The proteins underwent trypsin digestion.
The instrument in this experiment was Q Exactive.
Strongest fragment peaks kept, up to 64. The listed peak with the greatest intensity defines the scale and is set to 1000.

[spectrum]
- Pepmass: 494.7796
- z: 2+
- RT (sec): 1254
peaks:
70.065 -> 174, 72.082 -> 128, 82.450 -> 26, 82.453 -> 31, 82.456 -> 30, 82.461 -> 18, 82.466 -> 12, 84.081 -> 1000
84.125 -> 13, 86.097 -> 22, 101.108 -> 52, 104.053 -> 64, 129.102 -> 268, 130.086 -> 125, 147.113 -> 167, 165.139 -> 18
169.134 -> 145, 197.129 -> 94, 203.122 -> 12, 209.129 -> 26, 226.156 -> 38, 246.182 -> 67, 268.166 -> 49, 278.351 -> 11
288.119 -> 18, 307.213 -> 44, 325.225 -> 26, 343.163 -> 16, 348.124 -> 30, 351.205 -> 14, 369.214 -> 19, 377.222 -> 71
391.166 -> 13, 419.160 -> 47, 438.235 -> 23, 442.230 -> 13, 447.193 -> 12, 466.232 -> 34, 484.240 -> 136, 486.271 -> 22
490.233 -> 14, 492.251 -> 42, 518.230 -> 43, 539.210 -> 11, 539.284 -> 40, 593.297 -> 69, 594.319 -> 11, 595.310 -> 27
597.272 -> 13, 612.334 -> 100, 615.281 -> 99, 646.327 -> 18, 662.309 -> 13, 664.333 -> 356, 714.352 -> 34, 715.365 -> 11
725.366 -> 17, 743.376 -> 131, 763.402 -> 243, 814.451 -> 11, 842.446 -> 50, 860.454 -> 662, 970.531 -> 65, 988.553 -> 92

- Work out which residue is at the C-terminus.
  Lysine [K].

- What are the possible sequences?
  KPVATDMVK
Est. probability: 0.99

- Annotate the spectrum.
  70.065 -> P immonium; 72.082 -> V immonium; 84.081 -> K-NH3 immonium; 101.108 -> a_1; 104.053 -> M immonium; 129.102 -> y_1-H2O; 130.086 -> y_1-NH3; 147.113 -> y_1; 169.134 -> internal PV-CO; 197.129 -> internal PV; 209.129 -> b_2-NH3; 226.156 -> b_2; 246.182 -> y_2; 268.166 -> internal PVA; 288.119 -> internal ATD; 307.213 -> b_3-H2O; 325.225 -> b_3; 348.124 -> internal TDM; 369.214 -> internal PVAT; 377.222 -> y_3; 419.160 -> internal ATDM; 447.193 -> internal TDMV; 484.240 -> internal PVATD; 486.271 -> precursor-NH3^2; 492.251 -> y_4; 593.297 -> y_5; 594.319 -> b_6-H2O; 595.310 -> b_6-NH3; 612.334 -> b_6; 615.281 -> internal PVATDM; 646.327 -> y_6-H2O; 664.333 -> y_6; 725.366 -> b_7-H2O; 743.376 -> b_7; 763.402 -> y_7; 814.451 -> a_8; 842.446 -> b_8; 860.454 -> y_8; 988.553 -> precursor

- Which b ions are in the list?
  b2, b3, b6, b7 and b8.

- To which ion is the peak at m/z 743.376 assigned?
  The ion b_7 gives the peak at m/z 743.376; it corresponds to the first 7 residues (KPVATDM), charge 1+.

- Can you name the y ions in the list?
  y1, y2, y3, y4, y5, y6, y7 and y8.

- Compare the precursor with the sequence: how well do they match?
  By calculation the m/z is 494.7784, which means an error of +2.4 ppm.